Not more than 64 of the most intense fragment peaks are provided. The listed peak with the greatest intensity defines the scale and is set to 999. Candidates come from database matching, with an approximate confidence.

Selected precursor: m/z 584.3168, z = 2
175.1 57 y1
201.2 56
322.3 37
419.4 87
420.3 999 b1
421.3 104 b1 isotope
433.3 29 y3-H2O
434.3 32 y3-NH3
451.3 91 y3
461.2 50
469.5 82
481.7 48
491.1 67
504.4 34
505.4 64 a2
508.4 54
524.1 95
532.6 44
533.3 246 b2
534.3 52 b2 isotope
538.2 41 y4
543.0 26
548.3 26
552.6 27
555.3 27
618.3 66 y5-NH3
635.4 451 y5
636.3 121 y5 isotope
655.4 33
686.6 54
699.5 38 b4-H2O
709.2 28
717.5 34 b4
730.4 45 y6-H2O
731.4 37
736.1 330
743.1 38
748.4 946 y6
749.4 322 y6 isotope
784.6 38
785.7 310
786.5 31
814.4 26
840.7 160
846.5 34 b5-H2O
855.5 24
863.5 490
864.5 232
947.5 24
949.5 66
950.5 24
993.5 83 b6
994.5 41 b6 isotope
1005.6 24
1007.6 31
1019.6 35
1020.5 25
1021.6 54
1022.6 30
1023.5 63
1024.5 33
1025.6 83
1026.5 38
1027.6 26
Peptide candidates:
#1 [+304.2054]-DIPSFER	almost certain
Formula: C45[13C]7H82N13[15N]O16
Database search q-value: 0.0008
Protein match: 26S proteasome non-ATPase regulatory subunit 8 (Psmd8, F1LMQ3)
Protein positions: 163-169

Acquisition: The sample analysed here came from Rattus rattus. Sample conditions: material: INS-1E insulinoma cells; strain: INS-1E. Proteins were subjected to digestion with trypsin. The peptide ions were fragmented by CID; the mass spectrometer was LTQ Orbitrap Velos. The fragment scans are low resolution (about ±0.5 m/z).